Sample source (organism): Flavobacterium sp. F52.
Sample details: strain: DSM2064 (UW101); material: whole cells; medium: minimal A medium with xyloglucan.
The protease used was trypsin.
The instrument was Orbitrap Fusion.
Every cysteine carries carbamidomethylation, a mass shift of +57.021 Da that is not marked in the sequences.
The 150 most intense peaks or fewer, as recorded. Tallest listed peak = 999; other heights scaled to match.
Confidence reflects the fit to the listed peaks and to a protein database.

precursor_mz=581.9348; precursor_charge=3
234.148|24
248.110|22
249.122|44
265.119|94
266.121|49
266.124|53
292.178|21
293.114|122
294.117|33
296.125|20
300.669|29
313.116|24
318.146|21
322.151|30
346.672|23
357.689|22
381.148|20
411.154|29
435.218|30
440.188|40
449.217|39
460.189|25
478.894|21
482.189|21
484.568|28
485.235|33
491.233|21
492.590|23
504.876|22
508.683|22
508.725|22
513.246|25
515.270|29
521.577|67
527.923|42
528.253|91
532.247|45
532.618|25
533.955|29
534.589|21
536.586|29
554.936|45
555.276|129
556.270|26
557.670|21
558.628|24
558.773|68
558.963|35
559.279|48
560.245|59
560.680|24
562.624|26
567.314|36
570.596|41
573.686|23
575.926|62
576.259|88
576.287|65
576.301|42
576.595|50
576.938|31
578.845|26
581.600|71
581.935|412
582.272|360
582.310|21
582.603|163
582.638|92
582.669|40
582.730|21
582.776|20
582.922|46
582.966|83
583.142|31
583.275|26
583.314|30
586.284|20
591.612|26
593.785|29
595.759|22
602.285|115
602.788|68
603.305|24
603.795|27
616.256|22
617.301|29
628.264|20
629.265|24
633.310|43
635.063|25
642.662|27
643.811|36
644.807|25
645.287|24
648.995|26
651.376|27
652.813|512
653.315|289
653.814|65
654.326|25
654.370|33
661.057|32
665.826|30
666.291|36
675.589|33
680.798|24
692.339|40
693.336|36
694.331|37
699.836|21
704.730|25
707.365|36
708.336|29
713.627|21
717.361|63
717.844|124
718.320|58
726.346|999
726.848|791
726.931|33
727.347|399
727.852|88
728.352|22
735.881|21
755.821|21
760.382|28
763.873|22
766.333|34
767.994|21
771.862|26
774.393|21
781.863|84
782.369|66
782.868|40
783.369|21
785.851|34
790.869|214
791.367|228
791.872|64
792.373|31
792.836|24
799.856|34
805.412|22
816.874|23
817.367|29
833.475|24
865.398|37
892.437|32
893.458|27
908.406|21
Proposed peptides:
* YEFTSSHSIHASYSK: 0.99
Modifications: none
Elemental formula: C78H110N20O26
Monoisotopic mass: 1742.7900 Da
Explained intensity: 64%
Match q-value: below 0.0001
Observed mass: 1742.783 Da
What each peak is:
  726.346 y13^2
  726.848 y13^2+i
  652.813 y12^2
  581.935 precursor^3
  727.347 y13^2+2i
  582.272 precursor^3+i
  653.315 y12^2+i
  791.367 y14^2+i
  790.869 y14^2
  582.603 precursor^3+2i
  555.276 y5
  717.844 y13-NH3^2
  293.114 b2
  602.285 y11^2
  265.119 a2
  576.259 precursor-NH3^3
  727.852 y13^2+3i
  781.863 y14-H2O^2
  558.773 y10^2
  602.788 y11^2+i
  782.369 y14-H2O^2+i
  653.814 y12^2+2i
  791.872 y14^2+2i
  575.926 precursor-H2O^3
  576.595 precursor-NH3^3+i
  559.279 y10^2+i
  249.122 internal FT
  440.188 b3
  692.339 y6
  782.868 y14-H2O^2+2i
  643.811 y12-H2O^2
  294.117 b2+i
  892.437 y8
  792.373 y14^2+3i
  593.785 y11-NH3^2
  484.568 y13^3
  234.148 y2
  346.672 y6^2
  805.412 y7
  755.821 b13^2
  783.369 y14-H2O^2+3i
  628.264 b5